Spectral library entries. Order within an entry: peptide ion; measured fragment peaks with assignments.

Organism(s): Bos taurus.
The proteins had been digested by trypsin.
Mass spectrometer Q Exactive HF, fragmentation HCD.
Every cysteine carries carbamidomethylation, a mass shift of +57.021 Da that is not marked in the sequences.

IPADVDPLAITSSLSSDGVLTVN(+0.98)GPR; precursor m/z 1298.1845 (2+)
175.119: 165 [y1]
211.143: 134 [b2]
262.118: 164
282.182: 157 [b3]
284.124: 226 [internal PAD]
329.193: 999 [y3]
333.154: 220
383.194: 160 [internal PADV]
397.207: 216 [b4]
419.223: 128
444.218: 251 [y4]
496.272: 152 [b5]
498.217: 552 [internal PADVD]
532.310: 151
611.302: 599 [b6]
647.333: 229
685.355: 164
708.352: 127 [b7]
760.415: 182
779.389: 250
821.448: 128 [b8]
888.486: 143
892.476: 319 [b9]
913.512: 303 [y9]
1005.572: 128 [b10]
1115.562: 159 [y11]
1202.601: 260 [y12]
1228.689: 268
1229.712: 180
1402.711: 160 [y14]
1403.717: 182 [y14 isotope]
1489.754: 272 [y15]
1590.794: 646 [y16]
1703.883: 339 [y17]
1724.837: 292
1726.791: 151
1774.922: 254 [y18]
1775.902: 198
1777.855: 125
1985.064: 370 [y20]
Estimated probability: 99%